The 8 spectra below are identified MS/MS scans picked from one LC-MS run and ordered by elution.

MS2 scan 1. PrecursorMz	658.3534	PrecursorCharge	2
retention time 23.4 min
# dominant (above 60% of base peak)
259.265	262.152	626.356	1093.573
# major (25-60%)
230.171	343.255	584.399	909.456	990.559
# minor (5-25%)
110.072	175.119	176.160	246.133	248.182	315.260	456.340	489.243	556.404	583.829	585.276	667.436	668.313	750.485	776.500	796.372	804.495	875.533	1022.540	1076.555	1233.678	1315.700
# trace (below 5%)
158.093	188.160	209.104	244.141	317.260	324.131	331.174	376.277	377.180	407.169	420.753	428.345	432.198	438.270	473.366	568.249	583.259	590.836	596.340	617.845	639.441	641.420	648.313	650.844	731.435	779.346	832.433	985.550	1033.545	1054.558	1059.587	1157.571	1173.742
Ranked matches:
1. [+229.1629]-ILQM[+15.9949]HAN[+0.9840]SR [near certain]
Modified residues: a TMT 6/10/11-plex tag on the N-terminus, oxidation on M4 and deamidation on N7 | Precursor mass error: +0.4 ppm | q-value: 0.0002
Marked peaks:
* 175.119 = y1+
* 262.152 = y2+
* 377.180 = y3+
* 585.276 = y5+
* 343.255 = b1+
* 456.340 = b2+
* 584.399 = b3+
* 731.435 = b4+
* 1054.558 = b7+
* 158.093 = y1-NH3+
* 244.141 = y2-H2O+
* 568.249 = y5-NH3+
* 668.313 = y6-CH4SO+
* 796.372 = y7-CH4SO+
* 909.456 = y8-CH4SO+
* 667.436 = b4-CH4SO+
* 804.495 = b5-CH4SO+
* 875.533 = b6-CH4SO+
* 990.559 = b7-CH4SO+
* 315.260 = a1+
* 428.345 = a2+
* 556.404 = a3+
* 626.356 = parent-CH4SO++
* 1315.700 = parent+
* 324.131 = HAN[+0.9840] internal
* 110.072 = imm. H
* 230.171 = tag ion

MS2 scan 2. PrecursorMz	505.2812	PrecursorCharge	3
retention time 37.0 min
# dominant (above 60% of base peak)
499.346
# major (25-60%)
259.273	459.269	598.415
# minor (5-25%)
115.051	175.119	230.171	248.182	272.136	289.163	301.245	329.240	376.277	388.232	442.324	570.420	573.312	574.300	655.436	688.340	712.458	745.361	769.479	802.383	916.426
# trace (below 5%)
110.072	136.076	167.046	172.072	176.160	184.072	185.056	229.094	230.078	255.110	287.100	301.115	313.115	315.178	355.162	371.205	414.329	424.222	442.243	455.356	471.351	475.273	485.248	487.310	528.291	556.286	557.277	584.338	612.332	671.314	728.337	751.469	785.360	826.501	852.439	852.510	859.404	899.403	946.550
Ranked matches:
1. [+229.1629]-VIGVGGGGNN[+0.9840]AVNR [very likely]
2. [+229.1629]-VIGVGGGGN[+0.9840]NAVNR [long shot]
The peaks do not settle the modification site.
Modified residues: a TMT 6/10/11-plex tag on the N-terminus and deamidation on N10 | Precursor mass error: +0.4 ppm
Marked peaks, assuming the first:
* 175.119 = y1+
* 289.163 = y2+
* 388.232 = y3+
* 459.269 = y4+
* 574.300 = y5+
* 688.340 = y6+
* 745.361 = y7+
* 802.383 = y8+
* 859.404 = y9+
* 916.426 = y10+
* 329.240 = b1+
* 442.324 = b2+
* 499.346 = b3+
* 598.415 = b4+
* 655.436 = b5+
* 712.458 = b6+
* 769.479 = b7+
* 826.501 = b8+
* 272.136 = y2-NH3+
* 371.205 = y3-NH3+
* 442.243 = y4-NH3+
* 671.314 = y6-NH3+
* 728.337 = y7-NH3+
* 785.360 = y8-NH3+
* 899.403 = y10-NH3+
* 751.469 = b7-H2O+
* 301.245 = a1+
* 414.329 = a2+
* 471.351 = a3+
* 570.420 = a4+
* 115.051 = GG internal
* 172.072 = GN internal
* 229.094 = GGN internal
* 230.078 = NN[+0.9840] internal
* 287.100 = GNN[+0.9840] internal
* 301.115 = NN[+0.9840]A internal
* 230.171 = tag ion

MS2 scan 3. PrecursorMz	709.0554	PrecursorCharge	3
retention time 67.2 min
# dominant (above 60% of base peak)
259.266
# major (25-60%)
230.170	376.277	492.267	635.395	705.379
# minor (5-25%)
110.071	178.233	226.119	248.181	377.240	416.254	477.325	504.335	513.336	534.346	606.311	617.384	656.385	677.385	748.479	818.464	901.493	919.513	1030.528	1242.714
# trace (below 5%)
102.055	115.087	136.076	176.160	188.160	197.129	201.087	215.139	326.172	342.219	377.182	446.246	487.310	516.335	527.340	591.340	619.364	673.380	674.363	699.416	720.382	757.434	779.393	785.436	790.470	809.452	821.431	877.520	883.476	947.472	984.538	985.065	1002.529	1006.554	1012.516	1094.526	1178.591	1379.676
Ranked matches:
1. [+229.1629]-FN[+0.9840]NVLTSNGAEITGTK[+229.1629] [very likely]
Modified residues: a TMT 6/10/11-plex tag on the N-terminus, deamidation on N2 and a TMT 6/10/11-plex tag on K16 | Precursor mass error: -1.2 ppm | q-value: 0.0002
Marked peaks:
* 376.277 = y1+
* 477.325 = y2+
* 534.346 = y3+
* 635.395 = y4+
* 748.479 = y5+
* 877.520 = y6+
* 377.240 = b1+
* 492.267 = b2+
* 606.311 = b3+
* 705.379 = b4+
* 818.464 = b5+
* 919.513 = b6+
* 516.335 = y3-H2O+
* 617.384 = y4-H2O+
* 901.493 = b6-H2O+
* 677.385 = a4+
* 790.470 = a5+
* 197.129 = LT-H2O internal
* 201.087 = AE internal
* 215.139 = LT internal
* 102.055 = imm. E
* 230.170 = tag ion

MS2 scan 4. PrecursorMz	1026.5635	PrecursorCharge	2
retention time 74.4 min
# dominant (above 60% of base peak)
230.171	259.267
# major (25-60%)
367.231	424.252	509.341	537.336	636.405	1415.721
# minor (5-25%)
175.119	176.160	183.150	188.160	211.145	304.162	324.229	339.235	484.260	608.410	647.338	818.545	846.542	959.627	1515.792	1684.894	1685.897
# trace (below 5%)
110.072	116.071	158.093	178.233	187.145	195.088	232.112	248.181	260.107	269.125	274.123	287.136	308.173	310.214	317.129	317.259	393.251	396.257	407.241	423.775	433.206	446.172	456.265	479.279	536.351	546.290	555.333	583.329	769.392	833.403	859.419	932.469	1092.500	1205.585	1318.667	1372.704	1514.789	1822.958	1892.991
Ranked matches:
1. [+229.1629]-HGIVPIIC[+57.0215]VGETLEER with an M+1 precursor [near certain]
Modified residues: a TMT 6/10/11-plex tag on the N-terminus and carbamidomethylation on C8 | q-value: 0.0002
Marked peaks:
* 175.119 = y1+
* 304.162 = y2+
* 433.206 = y3+
* 546.290 = y4+
* 647.338 = y5+
* 833.403 = y7+
* 932.469 = y8+
* 1092.500 = y9+
* 1205.585 = y10+
* 1318.667 = y11+
* 1415.721 = y12+
* 1514.789 = y13+
* 1684.894 = y15+
* 367.231 = b1+
* 424.252 = b2+
* 537.336 = b3+
* 636.405 = b4+
* 846.542 = b6+
* 959.627 = b7+
* 158.093 = y1-NH3+
* 287.136 = y2-NH3+
* 339.235 = a1+
* 396.257 = a2+
* 509.341 = a3+
* 608.410 = a4+
* 818.545 = a6+
* 183.150 = PI-CO internal
* 211.145 = PI internal
* 232.112 = C[+57.0215]V-CO internal
* 260.107 = C[+57.0215]V internal
* 274.123 = IC[+57.0215] internal
* 310.214 = IVP internal
* 317.129 = C[+57.0215]VG internal
* 324.229 = PII internal
* 446.172 = C[+57.0215]VGE internal
* 484.260 = PIIC[+57.0215] internal
* 583.329 = PIIC[+57.0215]V internal
* 110.072 = imm. H
* 230.171 = tag ion
* 1515.792 = y13+ isotope
* 1685.897 = y15+ isotope

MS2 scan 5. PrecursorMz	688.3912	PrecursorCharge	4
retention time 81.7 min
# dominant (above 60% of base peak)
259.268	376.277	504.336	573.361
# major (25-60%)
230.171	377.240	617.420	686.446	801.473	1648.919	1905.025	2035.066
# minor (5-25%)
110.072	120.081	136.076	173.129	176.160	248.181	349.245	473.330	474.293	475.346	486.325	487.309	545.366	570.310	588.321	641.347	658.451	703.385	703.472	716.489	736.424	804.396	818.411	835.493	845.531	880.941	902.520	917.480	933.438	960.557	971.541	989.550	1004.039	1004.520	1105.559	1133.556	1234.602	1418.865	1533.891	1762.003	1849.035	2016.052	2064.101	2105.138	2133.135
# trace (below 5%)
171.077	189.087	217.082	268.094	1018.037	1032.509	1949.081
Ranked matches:
1. [+229.1629]-FPVLN[+0.9840]TSIDDK[+229.1629]TDEVIQK[+229.1629] [near certain]
Modified residues: a TMT 6/10/11-plex tag on the N-terminus, deamidation on N5, a TMT 6/10/11-plex tag on K11 and a TMT 6/10/11-plex tag on K18 | Precursor mass error: -0.0 ppm | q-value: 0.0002
Marked peaks:
* 376.277 = y1+
* 504.336 = y2+
* 617.420 = y3+
* 716.489 = y4+
* 845.531 = y5+
* 960.557 = y6+
* 1418.865 = y8+
* 1533.891 = y9+
* 1648.919 = y10+
* 1762.003 = y11+
* 1849.035 = y12+
* 377.240 = b1+
* 474.293 = b2+
* 573.361 = b3+
* 686.446 = b4+
* 801.473 = b5+
* 902.520 = b6+
* 989.550 = b7+
* 2035.066 = b14+
* 1018.037 = b14++
* 486.325 = y2-H2O+
* 487.309 = y2-NH3+
* 971.541 = b7-H2O+
* 349.245 = a1+
* 545.366 = a3+
* 658.451 = a4+
* 171.077 = TS-H2O internal
* 189.087 = TS internal
* 217.082 = N[+0.9840]T internal
* 588.321 = DDK[+229.1629] internal
* 703.385 = K[+229.1629]TDE internal
* 120.081 = imm. F
* 230.171 = tag ion

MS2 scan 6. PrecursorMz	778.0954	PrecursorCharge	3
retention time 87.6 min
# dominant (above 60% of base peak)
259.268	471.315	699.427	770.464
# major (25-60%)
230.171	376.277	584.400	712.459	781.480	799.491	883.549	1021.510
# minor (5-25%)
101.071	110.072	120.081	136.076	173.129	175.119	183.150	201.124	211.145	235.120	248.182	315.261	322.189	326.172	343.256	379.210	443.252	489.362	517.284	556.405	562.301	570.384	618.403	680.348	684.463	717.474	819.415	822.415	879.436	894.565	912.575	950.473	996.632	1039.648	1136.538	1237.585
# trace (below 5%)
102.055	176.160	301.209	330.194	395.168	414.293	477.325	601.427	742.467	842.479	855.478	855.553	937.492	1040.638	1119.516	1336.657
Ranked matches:
1. [+229.1629]-ALGVEALIVTN[+0.9840]AAGGVNTEFR [near certain]
Modified residues: a TMT 6/10/11-plex tag on the N-terminus and deamidation on N11 | Precursor mass error: +0.3 ppm | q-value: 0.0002
Marked peaks:
* 175.119 = y1+
* 322.189 = y2+
* 822.415 = y7+
* 879.436 = y8+
* 950.473 = y9+
* 1021.510 = y10+
* 1136.538 = y11+
* 1237.585 = y12+
* 1336.657 = y13+
* 301.209 = b1+
* 414.293 = b2+
* 471.315 = b3+
* 570.384 = b4+
* 699.427 = b5+
* 770.464 = b6+
* 883.549 = b7+
* 996.632 = b8+
* 1119.516 = y11-NH3+
* 742.467 = a6+
* 855.553 = a7+
* 173.129 = VT-CO internal
* 201.124 = VT internal
* 102.055 = imm. E
* 120.081 = imm. F
* 230.171 = tag ion

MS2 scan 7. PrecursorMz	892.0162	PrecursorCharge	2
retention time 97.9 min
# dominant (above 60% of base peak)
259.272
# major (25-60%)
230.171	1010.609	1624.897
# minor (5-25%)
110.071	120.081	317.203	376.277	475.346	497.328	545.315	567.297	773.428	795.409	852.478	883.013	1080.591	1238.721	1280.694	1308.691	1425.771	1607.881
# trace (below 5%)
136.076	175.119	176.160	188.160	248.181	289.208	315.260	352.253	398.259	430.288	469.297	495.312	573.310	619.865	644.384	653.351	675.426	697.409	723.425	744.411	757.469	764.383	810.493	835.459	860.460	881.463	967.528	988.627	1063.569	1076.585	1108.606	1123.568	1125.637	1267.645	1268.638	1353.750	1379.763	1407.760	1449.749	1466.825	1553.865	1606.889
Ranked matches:
1. [+229.1629]-SLDLDSIIAEVK[+229.1629] and a sodium ion in place of a proton (+21.982 Da), position not fixed by the fragments [very likely]
Marked peaks:
* 376.277 = y1+
* 475.346 = y2+
* 697.409 = y4+
* 810.493 = y5+
* 1010.609 = y7+
* 1125.637 = y8+
* 1238.721 = y9+
* 619.865 = y9++
* 1353.750 = y10+
* 1466.825 = y11+
* 317.203 = b1+
* 430.288 = b2+
* 545.315 = b3+
* 773.428 = b5+
* 860.460 = b6+
* 1308.691 = b10+
* 1407.760 = b11+
* 1108.606 = y8-NH3+
* 289.208 = a1+
* 1280.694 = a10+
* 1379.763 = a11+
* 883.013 = parent-H2O++
* 230.171 = tag ion

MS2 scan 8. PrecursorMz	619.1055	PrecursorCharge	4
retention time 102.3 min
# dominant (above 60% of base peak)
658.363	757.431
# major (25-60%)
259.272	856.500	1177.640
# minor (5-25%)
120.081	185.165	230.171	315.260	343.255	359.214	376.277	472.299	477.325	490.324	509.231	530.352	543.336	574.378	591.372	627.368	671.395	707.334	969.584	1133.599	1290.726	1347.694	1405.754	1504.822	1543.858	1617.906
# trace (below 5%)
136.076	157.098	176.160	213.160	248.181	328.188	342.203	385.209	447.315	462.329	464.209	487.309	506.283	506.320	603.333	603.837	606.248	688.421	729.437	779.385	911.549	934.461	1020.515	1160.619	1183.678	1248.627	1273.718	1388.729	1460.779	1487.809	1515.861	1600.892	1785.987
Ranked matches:
1. [+229.1629]-ELADVVLVDIPQLENPTK[+229.1629] with a sodium ion in place of a proton (+21.982 Da); the site is not settled [very likely]
Marked peaks:
* 376.277 = y1+
* 477.325 = y2+
* 574.378 = y3+
* 688.421 = y4+
* 1177.640 = y8+
* 1290.726 = y9+
* 1405.754 = y10+
* 1504.822 = y11+
* 1617.906 = y12+
* 359.214 = b1+
* 472.299 = b2+
* 543.336 = b3+
* 658.363 = b4+
* 757.431 = b5+
* 856.500 = b6+
* 969.584 = b7+
* 1183.678 = b9+
* 1785.987 = b14+
* 671.395 = y4-NH3+
* 1160.619 = y8-NH3+
* 1388.729 = y10-NH3+
* 1487.809 = y11-NH3+
* 1600.892 = y12-NH3+
* 729.437 = a5+
* 185.165 = VL-CO internal
* 213.160 = VL internal
* 328.188 = LVD internal
* 385.209 = ADVV internal
* 230.171 = tag ion

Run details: Taxon: Bacillus subtilis PY79. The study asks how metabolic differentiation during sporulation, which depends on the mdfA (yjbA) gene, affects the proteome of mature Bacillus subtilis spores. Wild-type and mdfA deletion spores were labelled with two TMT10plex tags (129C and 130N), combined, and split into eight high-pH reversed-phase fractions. Recorded for this sample: strain: PY79; material: mature spores; extract: high pH reversed-phase peptide fraction; fraction: 4. The peptides result from digestion with trypsin. For these measurements the instrument was Orbitrap Fusion.